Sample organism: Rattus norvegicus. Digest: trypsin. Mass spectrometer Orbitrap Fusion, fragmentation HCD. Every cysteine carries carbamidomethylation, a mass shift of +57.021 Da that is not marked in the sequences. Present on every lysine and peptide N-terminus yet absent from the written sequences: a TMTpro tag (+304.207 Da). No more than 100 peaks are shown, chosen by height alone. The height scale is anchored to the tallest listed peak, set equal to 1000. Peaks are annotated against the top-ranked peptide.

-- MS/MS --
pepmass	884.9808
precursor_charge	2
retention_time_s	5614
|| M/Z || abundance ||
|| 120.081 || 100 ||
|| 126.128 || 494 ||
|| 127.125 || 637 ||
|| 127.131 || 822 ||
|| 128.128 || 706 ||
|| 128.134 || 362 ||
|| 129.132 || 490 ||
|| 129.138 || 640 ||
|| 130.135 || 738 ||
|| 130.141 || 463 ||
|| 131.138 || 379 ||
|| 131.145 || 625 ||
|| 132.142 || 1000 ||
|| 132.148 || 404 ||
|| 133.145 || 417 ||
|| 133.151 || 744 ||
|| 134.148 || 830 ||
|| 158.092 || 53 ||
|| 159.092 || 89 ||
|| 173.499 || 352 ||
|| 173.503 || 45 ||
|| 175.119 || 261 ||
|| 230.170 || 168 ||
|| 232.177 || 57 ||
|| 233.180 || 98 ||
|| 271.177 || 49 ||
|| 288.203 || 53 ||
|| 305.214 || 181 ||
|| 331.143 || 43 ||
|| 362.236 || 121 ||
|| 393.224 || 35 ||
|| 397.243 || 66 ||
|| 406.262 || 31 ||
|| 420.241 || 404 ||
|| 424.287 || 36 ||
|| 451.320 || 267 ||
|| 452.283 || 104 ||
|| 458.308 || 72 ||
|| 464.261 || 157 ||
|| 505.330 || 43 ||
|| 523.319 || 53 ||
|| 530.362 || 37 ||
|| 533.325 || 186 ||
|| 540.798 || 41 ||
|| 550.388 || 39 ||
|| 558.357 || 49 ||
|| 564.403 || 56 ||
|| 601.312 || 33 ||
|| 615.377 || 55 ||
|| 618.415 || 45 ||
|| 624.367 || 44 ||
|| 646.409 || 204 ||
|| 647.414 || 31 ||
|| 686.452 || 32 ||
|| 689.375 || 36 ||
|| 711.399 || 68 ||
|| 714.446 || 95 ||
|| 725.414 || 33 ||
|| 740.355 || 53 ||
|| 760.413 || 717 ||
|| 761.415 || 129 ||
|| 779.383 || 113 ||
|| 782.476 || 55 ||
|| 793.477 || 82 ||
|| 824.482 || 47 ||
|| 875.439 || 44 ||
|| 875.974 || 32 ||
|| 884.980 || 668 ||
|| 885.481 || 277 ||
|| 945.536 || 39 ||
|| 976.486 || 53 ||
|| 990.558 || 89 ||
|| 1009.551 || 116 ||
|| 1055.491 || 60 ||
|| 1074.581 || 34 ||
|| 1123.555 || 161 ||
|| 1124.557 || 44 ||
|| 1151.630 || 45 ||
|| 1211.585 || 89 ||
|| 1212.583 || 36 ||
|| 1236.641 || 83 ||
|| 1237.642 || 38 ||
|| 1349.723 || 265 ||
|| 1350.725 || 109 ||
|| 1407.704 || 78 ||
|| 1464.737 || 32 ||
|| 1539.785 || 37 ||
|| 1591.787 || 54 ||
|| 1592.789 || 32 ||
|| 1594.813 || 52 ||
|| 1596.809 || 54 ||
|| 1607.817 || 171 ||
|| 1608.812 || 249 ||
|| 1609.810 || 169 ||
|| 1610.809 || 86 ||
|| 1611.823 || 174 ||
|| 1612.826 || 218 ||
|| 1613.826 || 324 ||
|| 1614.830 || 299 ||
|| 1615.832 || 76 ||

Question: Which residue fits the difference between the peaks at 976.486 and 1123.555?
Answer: A residue mass of 147.068, that of phenylalanine (F), matches the observed gap of 147.069.

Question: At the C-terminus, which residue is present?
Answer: R, arginine.

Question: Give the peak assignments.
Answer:
- 120.08: F immonium
- 126.13: reporter
- 127.13: reporter
- 127.13: reporter
- 128.13: reporter
- 128.13: reporter
- 129.13: reporter
- 129.14: reporter
- 130.14: reporter
- 130.14: reporter
- 131.14: reporter
- 131.15: reporter
- 132.14: reporter
- 132.15: reporter
- 133.15: reporter
- 133.15: reporter
- 134.15: reporter
- 158.09: y1-NH3
- 175.12: y1
- 271.18: y2-NH3
- 288.20: y2
- 305.21: cleaved tag
- 331.14: internal-CGL
- 420.24: b1
- 458.31: y4
- 505.33: a2
- 533.33: b2
- 601.31: y5-NH3
- 618.42: a3
- 646.41: b3
- 647.41: b3 M+1
- 689.38: y6
- 760.41: y7
- 761.42: y7 M+1
- 793.48: b4
- 875.44: y8
- 875.97: precursor-H2O(2+)
- 884.98: precursor(2+)
- 885.48: precursor(2+) M+1
- 976.49: y9
- 1009.55: b6
- 1123.56: y10
- 1124.56: y10 M+1
- 1151.63: b8
- 1236.64: y11
- 1237.64: y11 M+1
- 1349.72: y12
- 1350.73: y12 M+1

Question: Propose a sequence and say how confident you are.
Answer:
- DLLFTDAACGLLR 0.99

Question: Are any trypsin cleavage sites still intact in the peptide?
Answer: Count: 0.

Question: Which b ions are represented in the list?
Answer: b1, b2, b3, b4, b6 and b8.